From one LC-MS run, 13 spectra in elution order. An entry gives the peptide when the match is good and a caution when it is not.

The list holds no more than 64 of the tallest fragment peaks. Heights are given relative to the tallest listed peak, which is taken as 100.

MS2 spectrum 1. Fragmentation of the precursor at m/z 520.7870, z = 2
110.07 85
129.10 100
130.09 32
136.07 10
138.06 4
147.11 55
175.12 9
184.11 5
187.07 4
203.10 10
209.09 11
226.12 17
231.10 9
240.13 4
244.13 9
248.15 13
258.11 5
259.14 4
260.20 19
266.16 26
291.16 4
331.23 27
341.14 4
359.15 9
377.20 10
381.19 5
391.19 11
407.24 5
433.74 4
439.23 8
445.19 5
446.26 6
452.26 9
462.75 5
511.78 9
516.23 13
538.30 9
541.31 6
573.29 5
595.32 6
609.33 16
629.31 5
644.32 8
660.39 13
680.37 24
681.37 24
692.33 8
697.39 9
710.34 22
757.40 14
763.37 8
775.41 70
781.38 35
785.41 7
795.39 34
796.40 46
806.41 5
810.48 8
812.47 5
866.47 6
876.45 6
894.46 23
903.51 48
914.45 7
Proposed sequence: HKDTLN[Deamidated]ALK (near certain, 99%)
Precursor error: -6.5 ppm
Explained intensity: 65%
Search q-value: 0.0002
Residues the ladder does not order: T4-L5
Annotation:
mz,ion
147.11,y1
260.20,y2
331.23,y3
446.26,y4
660.39,y6
775.41,y7
903.51,y8
452.26,y8(2+)
266.16,b2
381.19,b3
595.32,b5
710.34,b6
781.38,b7
391.19,b7(2+)
894.46,b8
129.10,y1-18
130.09,y1-17
757.40,y7-18
248.15,b2-18
692.33,b6-18
763.37,b7-18
876.45,b8-18
866.47,a8
511.78,precursor-18(2+)
187.07,internal-N[Deamidated]A
244.13,internal-KD
445.19,internal-DTLN[Deamidated]
110.07,immonium H

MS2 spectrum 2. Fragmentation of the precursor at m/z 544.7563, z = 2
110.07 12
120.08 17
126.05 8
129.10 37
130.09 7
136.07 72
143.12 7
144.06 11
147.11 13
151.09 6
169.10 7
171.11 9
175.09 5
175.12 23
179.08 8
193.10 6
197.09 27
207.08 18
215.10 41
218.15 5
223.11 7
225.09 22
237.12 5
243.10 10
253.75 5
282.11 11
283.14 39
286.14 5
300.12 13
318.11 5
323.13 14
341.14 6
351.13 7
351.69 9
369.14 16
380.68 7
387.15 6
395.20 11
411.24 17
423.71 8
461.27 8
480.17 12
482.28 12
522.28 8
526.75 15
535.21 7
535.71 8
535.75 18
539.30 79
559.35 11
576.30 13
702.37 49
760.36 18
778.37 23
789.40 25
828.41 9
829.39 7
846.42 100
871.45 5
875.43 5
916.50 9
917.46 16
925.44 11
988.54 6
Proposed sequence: [Acetyl]-EAGSYGAHVR (very likely, 85%)
Precursor error: -6.1 ppm
Explained intensity: 58%
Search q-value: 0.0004
Residues the ladder does not order: H8-V9
Annotation:
mz,ion
175.12,y1
411.24,y3
482.28,y4
539.30,y5
702.37,y6
351.69,y6(2+)
789.40,y7
395.20,y7(2+)
846.42,y8
423.71,y8(2+)
917.46,y9
243.10,b2
300.12,b3
387.15,b4
522.28,y5-17
828.41,y8-18
829.39,y8-17
225.09,b2-18
282.11,b3-18
369.14,b4-18
144.06,a1
215.10,a2
535.75,precursor-18(2+)
110.07,immonium H
136.07,immonium Y

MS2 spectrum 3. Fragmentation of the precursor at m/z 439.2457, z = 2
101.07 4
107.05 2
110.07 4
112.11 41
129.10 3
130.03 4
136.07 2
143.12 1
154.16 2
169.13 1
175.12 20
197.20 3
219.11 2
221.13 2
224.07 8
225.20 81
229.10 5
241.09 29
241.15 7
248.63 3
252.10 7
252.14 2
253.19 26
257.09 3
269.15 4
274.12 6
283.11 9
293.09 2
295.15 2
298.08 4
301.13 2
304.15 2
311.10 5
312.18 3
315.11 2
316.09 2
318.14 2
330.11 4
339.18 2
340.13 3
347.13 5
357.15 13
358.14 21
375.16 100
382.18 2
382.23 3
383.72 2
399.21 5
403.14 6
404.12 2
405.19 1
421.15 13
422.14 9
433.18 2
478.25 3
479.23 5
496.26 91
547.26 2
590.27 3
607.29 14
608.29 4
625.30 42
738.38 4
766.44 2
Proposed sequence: [Delta:H(2)C(2)]-LLEPSHR (very likely, 85%)
Precursor error: -5.6 ppm
Explained intensity: 53%
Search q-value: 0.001
Residues the ladder does not order: none
Annotation:
mz,ion
175.12,y1
312.18,y2
399.21,y3
496.26,y4
248.63,y4(2+)
625.30,y5
738.38,y6
253.19,b2
382.23,b3
295.15,y2-17
382.18,y3-17
478.25,y4-18
479.23,y4-17
607.29,y5-18
304.15,y5-18(2+)
112.11,a1
225.20,a2
110.07,immonium H

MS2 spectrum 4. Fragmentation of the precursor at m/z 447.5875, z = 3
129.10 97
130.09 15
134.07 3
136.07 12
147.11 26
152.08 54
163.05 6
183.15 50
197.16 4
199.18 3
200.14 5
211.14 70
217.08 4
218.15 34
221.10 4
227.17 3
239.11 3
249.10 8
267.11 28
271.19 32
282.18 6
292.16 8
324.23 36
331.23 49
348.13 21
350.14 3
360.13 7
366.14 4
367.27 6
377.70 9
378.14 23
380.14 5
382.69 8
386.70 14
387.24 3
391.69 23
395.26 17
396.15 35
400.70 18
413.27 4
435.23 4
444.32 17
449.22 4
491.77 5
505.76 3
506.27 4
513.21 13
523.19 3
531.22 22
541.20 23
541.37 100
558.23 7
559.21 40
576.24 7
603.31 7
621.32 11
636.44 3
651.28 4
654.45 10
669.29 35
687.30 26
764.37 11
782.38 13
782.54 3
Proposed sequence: [Acetyl]-HSEYKIPIIAK (very likely, 85%)
Precursor error: -6.9 ppm
Explained intensity: 84%
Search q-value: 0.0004
Residues the ladder does not order: H1-S2
Annotation:
mz,ion
147.11,y1
218.15,y2
331.23,y3
444.32,y4
541.37,y5
271.19,y5(2+)
654.45,y6
782.54,y7
267.11,b2
396.15,b3
559.21,b4
687.30,b5
400.70,b6(2+)
449.22,b7(2+)
505.76,b8(2+)
129.10,y1-18
130.09,y1-17
200.14,y2-18
249.10,b2-18
378.14,b3-18
541.20,b4-18
669.29,b5-18
782.38,b6-18
391.69,b6-18(2+)
152.08,a1
239.11,a2
531.22,a4
183.15,internal-IP-28
199.18,internal-II-28
211.14,internal-IP
217.08,internal-SE
227.17,internal-II
292.16,internal-YK
324.23,internal-IPI
380.14,internal-SEY
395.26,internal-PIIA
136.07,immonium Y
506.27,b8(2+)+i

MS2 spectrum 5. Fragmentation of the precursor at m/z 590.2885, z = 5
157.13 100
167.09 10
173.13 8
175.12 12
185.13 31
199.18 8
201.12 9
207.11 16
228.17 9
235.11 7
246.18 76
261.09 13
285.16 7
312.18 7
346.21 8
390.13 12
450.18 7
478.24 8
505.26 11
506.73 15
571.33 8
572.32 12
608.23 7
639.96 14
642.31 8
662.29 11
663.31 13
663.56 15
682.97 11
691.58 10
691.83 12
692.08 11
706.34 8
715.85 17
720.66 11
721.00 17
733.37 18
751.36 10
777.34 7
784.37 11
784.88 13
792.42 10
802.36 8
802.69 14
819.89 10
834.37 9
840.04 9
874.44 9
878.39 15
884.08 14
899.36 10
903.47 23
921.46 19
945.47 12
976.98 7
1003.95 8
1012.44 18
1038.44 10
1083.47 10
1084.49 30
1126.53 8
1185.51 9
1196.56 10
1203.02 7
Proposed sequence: ALLSSSHHYAEIAHFADH[Carbamidomethyl]GIEVSGDVK (long shot, 35%)
Annotation:
mz,ion
246.18,y2
505.26,y5
733.37,y7
903.47,y9
642.31,y12(2+)
715.85,y13(2+)
784.37,y14(2+)
819.89,y15(2+)
1126.53,y20(2+)
751.36,y20(3+)
884.08,y24(3+)
185.13,b2
1196.56,b11
228.17,y2-18
157.13,a2
784.88,y14(2+)+i

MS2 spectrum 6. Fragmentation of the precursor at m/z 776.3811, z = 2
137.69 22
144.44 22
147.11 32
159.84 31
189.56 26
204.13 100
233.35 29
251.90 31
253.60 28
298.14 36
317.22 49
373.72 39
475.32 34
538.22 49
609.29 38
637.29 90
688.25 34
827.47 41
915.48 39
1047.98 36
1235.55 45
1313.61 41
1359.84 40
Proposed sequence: DN[Deamidated]GIHVVDSPAEIGK (very likely, 85%)
Precursor error: -6.4 ppm
Explained intensity: 51%
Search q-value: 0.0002
Residues the ladder does not order: D1-H5, V7-E12
Annotation:
mz,ion
147.11,y1
204.13,y2
317.22,y3
915.48,y9
538.22,b5
637.29,b6
1235.55,b12
609.29,a6
298.14,internal-PAE

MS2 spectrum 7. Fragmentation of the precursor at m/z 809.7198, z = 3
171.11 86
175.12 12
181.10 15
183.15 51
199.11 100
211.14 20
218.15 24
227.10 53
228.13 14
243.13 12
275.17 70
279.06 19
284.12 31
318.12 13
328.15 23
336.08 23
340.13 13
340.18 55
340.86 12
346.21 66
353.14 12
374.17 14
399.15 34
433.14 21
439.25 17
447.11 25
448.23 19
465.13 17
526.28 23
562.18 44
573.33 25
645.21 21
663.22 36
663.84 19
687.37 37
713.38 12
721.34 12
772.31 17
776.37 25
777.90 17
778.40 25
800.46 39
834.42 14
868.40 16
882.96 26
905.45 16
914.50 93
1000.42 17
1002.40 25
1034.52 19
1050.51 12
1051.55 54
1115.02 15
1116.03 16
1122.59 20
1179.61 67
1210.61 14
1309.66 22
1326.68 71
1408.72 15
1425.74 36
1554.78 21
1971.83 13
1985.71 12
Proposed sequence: TPEGDM[Dioxidation]PIEVFGAHNLNNLAGAK (very likely, 85%)
Precursor error: -6.6 ppm
Explained intensity: 85%
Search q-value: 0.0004
Residues the ladder does not order: T1-P2, G4-M6, P7-I8, N18-L19, A22-K23
Annotation:
mz,ion
218.15,y2
275.17,y3
346.21,y4
573.33,y6
687.37,y7
800.46,y8
914.50,y9
1051.55,y10
526.28,y10(2+)
1122.59,y11
1179.61,y12
1326.68,y13
663.84,y13(2+)
1425.74,y14
713.38,y14(2+)
1554.78,y15
777.90,y15(2+)
882.96,y17(2+)
1050.51,y20(2+)
1115.02,y21(2+)
199.11,b2
328.15,b3
663.22,b6
1002.40,b9
1034.52,y10-17
1309.66,y13-17
1408.72,y14-17
181.10,b2-18
645.21,b6-18
171.11,a2
183.15,internal-PI-28
211.14,internal-PI
227.10,internal-PE
228.13,internal-NL
243.13,internal-IE
279.06,internal-DM[Dioxidation]
284.12,internal-PEG
336.08,internal-GDM[Dioxidation]
340.18,internal-PIE
374.17,internal-M[Dioxidation]PI
399.15,internal-PEGD
433.14,internal-GDM[Dioxidation]P
439.25,internal-PIEV
465.13,internal-EGDM[Dioxidation]
562.18,internal-PEGDM[Dioxidation]
778.40,y15(2+)+i

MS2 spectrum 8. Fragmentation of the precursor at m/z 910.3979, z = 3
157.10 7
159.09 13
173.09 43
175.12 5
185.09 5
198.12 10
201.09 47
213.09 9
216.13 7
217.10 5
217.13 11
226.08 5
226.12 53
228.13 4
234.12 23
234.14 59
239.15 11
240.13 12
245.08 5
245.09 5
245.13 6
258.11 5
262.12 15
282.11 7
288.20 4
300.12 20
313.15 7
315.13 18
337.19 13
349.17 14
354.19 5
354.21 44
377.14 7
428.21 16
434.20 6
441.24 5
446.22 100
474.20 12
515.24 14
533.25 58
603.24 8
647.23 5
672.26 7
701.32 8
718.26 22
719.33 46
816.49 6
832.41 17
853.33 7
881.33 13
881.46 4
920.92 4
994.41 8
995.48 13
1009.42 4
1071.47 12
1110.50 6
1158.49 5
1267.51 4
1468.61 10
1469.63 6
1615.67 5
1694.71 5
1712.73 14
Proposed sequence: GE[Methyl]NFDSPQKPFGGDEDYIWSPDSK (very likely, 90%)
Precursor error: -7.7 ppm
Explained intensity: 82%
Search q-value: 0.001
Residues the ladder does not order: G1-E2, F4-Q8, G12-E15, S23-K24
Annotation:
mz,ion
234.14,y2
349.17,y3
446.22,y4
533.25,y5
719.33,y6
832.41,y7
995.48,y8
1110.50,y9
1468.61,y13
1615.67,y14
1712.73,y15
920.92,y16(2+)
201.09,b2
315.13,b3
216.13,y2-18
428.21,y4-18
515.24,y5-18
701.32,y6-18
1694.71,y15-18
647.23,b6-17
173.09,a2
157.10,internal-SP-28
185.09,internal-SP
198.12,internal-PQ-28
213.09,internal-PD
217.13,internal-PF-28
226.12,internal-PQ
234.12,internal-NF-28
245.08,internal-DE
245.13,internal-PF
258.11,internal-E[Methyl]N
262.12,internal-NF
282.11,internal-DSP-18
300.12,internal-DSP
313.15,internal-SPQ
354.21,internal-PQK
377.14,internal-NFD
441.24,internal-SPQK
474.20,internal-PFGGD
603.24,internal-PFGGDE
159.09,immonium W

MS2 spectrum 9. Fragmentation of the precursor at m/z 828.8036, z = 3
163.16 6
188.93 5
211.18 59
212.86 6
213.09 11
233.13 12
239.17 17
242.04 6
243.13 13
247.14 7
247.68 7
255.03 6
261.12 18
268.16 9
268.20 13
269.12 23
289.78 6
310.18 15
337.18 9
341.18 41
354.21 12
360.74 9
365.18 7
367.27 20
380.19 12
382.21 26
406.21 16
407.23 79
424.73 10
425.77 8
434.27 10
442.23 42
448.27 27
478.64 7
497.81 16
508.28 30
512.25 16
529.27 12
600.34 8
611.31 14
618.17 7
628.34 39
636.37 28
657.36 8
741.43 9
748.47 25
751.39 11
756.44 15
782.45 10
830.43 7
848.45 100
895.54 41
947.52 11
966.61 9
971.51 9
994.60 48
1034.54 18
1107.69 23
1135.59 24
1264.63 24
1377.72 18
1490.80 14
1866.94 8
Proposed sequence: [Delta:H(2)C(2)]-VLKPNGIFVILETSVPDKTPYK (very likely, 85%)
Precursor error: -6.0 ppm
Explained intensity: 78%
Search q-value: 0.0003
Residues the ladder does not order: V1-L2, P4-I7, Y21-K22
Annotation:
mz,ion
310.18,y2
407.23,y3
508.28,y4
636.37,y5
751.39,y6
848.45,y7
424.73,y7(2+)
947.52,y8
1034.54,y9
1135.59,y10
1264.63,y11
1377.72,y12
1490.80,y13
239.17,b2
367.27,b3
748.47,b7
895.54,b8
448.27,b8(2+)
994.60,b9
497.81,b9(2+)
1107.69,b10
830.43,y7-18
211.18,a2
966.61,a9
213.09,internal-PD
233.13,internal-PY-28
243.13,internal-LE
247.14,internal-FV
261.12,internal-PY
269.12,internal-PNG
341.18,internal-PDK
382.21,internal-PNGI
442.23,internal-PDKT
529.27,internal-PNGIF
628.34,internal-PNGIFV

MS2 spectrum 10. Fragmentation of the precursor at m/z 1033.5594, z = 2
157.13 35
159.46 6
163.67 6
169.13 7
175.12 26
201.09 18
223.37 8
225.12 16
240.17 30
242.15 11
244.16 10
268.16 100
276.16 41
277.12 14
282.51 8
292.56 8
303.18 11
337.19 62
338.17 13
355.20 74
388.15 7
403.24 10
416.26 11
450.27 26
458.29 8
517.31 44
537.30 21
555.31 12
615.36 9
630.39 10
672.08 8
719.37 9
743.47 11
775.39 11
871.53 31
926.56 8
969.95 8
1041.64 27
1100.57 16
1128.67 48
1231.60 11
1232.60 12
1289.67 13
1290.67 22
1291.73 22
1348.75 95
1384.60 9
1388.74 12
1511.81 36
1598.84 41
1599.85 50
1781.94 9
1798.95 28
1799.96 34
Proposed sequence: [Delta:H(2)C(2)]-IQSLSYGYSGIQLITLQR (very likely, 85%)
Precursor error: -8.0 ppm
Explained intensity: 72%
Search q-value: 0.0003
Residues the ladder does not order: I1-Q2, G10-I11, T15-L16
Annotation:
mz,ion
175.12,y1
303.18,y2
517.31,y4
630.39,y5
743.47,y6
871.53,y7
1041.64,y9
1128.67,y10
1291.73,y11
1348.75,y12
1511.81,y13
1598.84,y14
1798.95,y16
268.16,b2
355.20,b3
555.31,b5
775.39,b7
1781.94,y16-17
337.19,b3-18
338.17,b3-17
450.27,b4-18
537.30,b5-18
240.17,a2
242.15,internal-IQ
1599.85,y14+i
1799.96,y16+i

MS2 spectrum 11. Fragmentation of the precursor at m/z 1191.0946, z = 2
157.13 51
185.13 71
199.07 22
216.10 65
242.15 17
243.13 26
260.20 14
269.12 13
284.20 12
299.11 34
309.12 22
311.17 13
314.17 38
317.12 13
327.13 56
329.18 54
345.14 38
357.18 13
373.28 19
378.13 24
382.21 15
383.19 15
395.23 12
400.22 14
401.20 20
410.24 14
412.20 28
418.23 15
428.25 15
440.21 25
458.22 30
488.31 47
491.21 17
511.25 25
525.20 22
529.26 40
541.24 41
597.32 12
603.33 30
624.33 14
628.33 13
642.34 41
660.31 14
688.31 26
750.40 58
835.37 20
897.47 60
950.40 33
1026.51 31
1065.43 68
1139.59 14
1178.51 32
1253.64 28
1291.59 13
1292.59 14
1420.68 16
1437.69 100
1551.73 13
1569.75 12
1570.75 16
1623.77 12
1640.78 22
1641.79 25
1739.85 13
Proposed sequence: ALESQLVANW[Oxidation]NLEFFDDLIK (likely, 75%)
Annotation:
mz,ion
260.20,y2
373.28,y3
488.31,y4
603.33,y5
750.40,y6
897.47,y7
1026.51,y8
1139.59,y9
1253.64,y10
1569.75,y12
1640.78,y13
1739.85,y14
185.13,b2
314.17,b3
401.20,b4
529.26,b5
642.34,b6
1437.69,y11-18
1551.73,y12-18
1623.77,y13-17
383.19,b4-18
511.25,b5-18
624.33,b6-18
157.13,a2
216.10,internal-SQ
242.15,internal-QL
243.13,internal-LE
284.20,internal-LVA
311.17,internal-SQL-18
317.12,internal-NW[Oxidation]
327.13,internal-ESQ-18
329.18,internal-SQL
345.14,internal-ESQ
357.18,internal-NLE
378.13,internal-FDD
428.25,internal-SQLV
458.22,internal-LESQ
491.21,internal-FDDL
525.20,internal-FFDD
1570.75,y12+i
1641.79,y13+i

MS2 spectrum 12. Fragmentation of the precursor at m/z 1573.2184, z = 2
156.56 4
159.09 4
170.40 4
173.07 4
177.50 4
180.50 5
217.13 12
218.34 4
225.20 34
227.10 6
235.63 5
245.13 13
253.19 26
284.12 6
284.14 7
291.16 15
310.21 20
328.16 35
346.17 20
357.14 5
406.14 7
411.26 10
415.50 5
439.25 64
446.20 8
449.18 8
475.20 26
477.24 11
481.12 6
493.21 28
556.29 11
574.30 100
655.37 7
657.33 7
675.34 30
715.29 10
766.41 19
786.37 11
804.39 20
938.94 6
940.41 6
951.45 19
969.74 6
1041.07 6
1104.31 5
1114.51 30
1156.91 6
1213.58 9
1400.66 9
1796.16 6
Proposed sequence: [Delta:H(2)C(2)]-IIGEPFTM[Oxidation]PSGDTAGETWVYFETPWGSK (long shot, 25%); or [Delta:H(2)C(2)]-IIGEPFTMPSGDTAGETW[Oxidation]VYFETPWGSK (long shot, 15%)
Annotation for the first candidate:
mz,ion
291.16,y3
477.24,y4
574.30,y5
675.34,y6
804.39,y7
951.45,y8
1114.51,y9
1213.58,y10
253.19,b2
310.21,b3
439.25,b4
556.29,y5-18
657.33,y6-18
786.37,y7-18
766.41,b7-18
225.20,a2
411.26,a4
217.13,internal-PF-28
227.10,internal-EP
245.13,internal-PF
284.12,internal-GEP
284.14,internal-PW
328.16,internal-PFT-18
346.17,internal-PFT
357.14,internal-PSGD
493.21,internal-PFTM[Oxidation]
159.09,immonium W

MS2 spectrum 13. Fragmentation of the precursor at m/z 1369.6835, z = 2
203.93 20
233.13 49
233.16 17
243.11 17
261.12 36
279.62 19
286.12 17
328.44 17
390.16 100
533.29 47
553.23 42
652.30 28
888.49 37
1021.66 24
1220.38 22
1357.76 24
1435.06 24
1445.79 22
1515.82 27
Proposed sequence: [Acetyl]-AFEYVNQTDIASLEAGVIEISEGLK (toss-up, 40%)
Annotation:
mz,ion
533.29,y5
888.49,y8
1357.76,y13
1515.82,y15
261.12,b2
390.16,b3
553.23,b4
652.30,b5
243.11,b2-18
233.13,a2

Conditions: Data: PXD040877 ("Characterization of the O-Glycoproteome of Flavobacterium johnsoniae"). The sample was prepared from Flavobacterium johnsoniae UW101. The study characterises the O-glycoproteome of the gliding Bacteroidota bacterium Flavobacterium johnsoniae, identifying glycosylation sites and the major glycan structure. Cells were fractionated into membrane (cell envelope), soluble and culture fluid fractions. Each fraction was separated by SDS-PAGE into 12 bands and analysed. Recorded for this sample: strain: UW101; material: soluble fraction; extract: SDS-PAGE gel bands, trypsin digest. Digestion was done with trypsin. Recorded on Orbitrap Fusion Lumos.